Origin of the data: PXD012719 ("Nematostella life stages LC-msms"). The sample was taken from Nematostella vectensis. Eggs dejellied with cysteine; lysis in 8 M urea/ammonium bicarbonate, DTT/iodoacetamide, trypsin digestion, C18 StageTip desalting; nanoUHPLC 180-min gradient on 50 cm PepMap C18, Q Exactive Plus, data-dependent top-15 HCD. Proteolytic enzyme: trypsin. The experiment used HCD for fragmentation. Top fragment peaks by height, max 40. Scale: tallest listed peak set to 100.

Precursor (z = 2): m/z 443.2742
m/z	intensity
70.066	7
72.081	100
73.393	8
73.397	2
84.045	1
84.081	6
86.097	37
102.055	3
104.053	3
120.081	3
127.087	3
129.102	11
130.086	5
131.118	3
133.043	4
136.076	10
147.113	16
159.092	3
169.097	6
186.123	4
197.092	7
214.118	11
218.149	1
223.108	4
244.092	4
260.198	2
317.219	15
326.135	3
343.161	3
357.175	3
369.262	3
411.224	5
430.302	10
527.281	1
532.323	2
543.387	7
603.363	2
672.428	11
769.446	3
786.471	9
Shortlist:
  VNELIGIK, probability 99%
Molecular formula: C40H72N10O12 | Calculated mass: 884.5331 Da | Explained intensity: 79% | Backbone bonds with an ion: 7 of 7 | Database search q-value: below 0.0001 | Taxon: Nematostella vectensis | Observed mass: 884.534 Da
Explained peaks: imm. V (72.081), imm. E-H2O (84.045), imm. K-NH3 (84.081), imm. L/I (86.097), imm. E (102.055), y(1)-H2O (129.102), y(1)-NH3 (130.086), y(1) (147.113), a(2) (186.123), b(2)-NH3 (197.092), b(2) (214.118), int. NE (244.092), y(2) (260.198), y(3) (317.219), b(3)-NH3 (326.135), b(3) (343.161), int. NEL (357.175), y(4) (430.302), y(5) (543.387), y(6) (672.428), y(7)-NH3 (769.446), y(7) (786.471)